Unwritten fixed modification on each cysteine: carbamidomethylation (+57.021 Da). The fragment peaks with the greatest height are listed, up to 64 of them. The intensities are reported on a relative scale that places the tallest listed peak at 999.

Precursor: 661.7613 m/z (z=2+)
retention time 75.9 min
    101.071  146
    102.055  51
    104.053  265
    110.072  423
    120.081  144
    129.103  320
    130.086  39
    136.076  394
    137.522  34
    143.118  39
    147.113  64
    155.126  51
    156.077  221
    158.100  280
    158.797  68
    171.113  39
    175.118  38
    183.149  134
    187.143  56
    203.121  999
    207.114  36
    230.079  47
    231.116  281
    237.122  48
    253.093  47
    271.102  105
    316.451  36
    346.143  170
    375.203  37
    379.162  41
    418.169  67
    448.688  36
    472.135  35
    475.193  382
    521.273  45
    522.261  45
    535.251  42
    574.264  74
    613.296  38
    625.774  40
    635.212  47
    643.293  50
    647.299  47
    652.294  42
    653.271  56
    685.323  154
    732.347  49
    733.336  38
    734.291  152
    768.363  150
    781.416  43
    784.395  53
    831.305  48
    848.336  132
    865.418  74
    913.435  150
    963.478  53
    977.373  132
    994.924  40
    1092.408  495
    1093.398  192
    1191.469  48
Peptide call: MVDENCVGFDH (near certain)
Modified residues: only the fixed ones | Monoisotopic mass: 1321.5067 Da | Error: +1.0 ppm | Protein: Multifunctional protein CAD (CAD, P27708) | Residues: 782-792 | Measured neutral mass: 1321.508 Da
Peak identities:
* 203.121 = a2
* 1092.408 = y9
* 110.072 = imm. H
* 475.193 = b4
* 231.116 = b2
* 104.053 = imm. M
* 156.077 = y1
* 346.143 = b3
* 734.291 = y6
* 120.081 = imm. F
* 848.336 = b7
* 977.373 = y8
* 271.102 = y2
* 574.264 = y5
* 418.169 = y3
* 102.055 = imm. E
* 831.305 = b7-NH3
* 1191.469 = y10
* 253.093 = y2-H2O

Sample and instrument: This one is from Homo sapiens. Fragmentation = HCD.